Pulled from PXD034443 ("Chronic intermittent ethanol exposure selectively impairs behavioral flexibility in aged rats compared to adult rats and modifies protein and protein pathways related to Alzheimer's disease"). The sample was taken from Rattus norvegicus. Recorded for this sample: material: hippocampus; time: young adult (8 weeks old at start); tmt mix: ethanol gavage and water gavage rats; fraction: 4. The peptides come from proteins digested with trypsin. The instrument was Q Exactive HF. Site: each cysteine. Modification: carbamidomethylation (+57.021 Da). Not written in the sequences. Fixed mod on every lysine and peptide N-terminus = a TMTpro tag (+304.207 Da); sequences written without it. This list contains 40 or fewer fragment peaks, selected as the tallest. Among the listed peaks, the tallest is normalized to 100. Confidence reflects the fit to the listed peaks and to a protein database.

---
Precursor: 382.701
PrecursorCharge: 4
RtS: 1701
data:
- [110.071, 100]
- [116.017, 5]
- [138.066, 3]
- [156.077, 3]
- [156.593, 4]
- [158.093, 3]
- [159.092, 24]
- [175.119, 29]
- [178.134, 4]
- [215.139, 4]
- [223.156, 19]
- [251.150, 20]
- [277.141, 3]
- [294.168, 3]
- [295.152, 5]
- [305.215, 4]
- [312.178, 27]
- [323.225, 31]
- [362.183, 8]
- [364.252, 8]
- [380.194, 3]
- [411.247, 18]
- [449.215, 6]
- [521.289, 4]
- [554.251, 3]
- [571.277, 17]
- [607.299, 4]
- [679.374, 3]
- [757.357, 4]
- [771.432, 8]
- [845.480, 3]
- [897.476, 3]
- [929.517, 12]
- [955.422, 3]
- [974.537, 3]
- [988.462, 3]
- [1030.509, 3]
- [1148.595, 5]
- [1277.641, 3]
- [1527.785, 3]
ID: HLESWCVHR
ID confidence: near certain
Mods: only the fixed ones | Elemental formula: C61[13C]7H103N19[15N]2O17S | Theoretical neutral mass: 1526.7737 Da | Source protein: NADH dehydrogenase [ubiquinone] 1 beta subcomplex subunit 9 (Ndufb9, B5DER0) | Residues: 26-34 | Order taken from the database: H1-S4
Assignments: 110.071 -> immonium H, 156.593 -> y2(2+), 158.093 -> y1-17, 159.092 -> immonium W, 175.119 -> y1, 294.168 -> y2-18, 295.152 -> y2-17, 305.215 -> intact tag, 312.178 -> y2, 411.247 -> y3, 554.251 -> y4-17, 571.277 -> y4, 757.357 -> y5, 771.432 -> b4, 955.422 -> y7-18, 1527.785 -> parent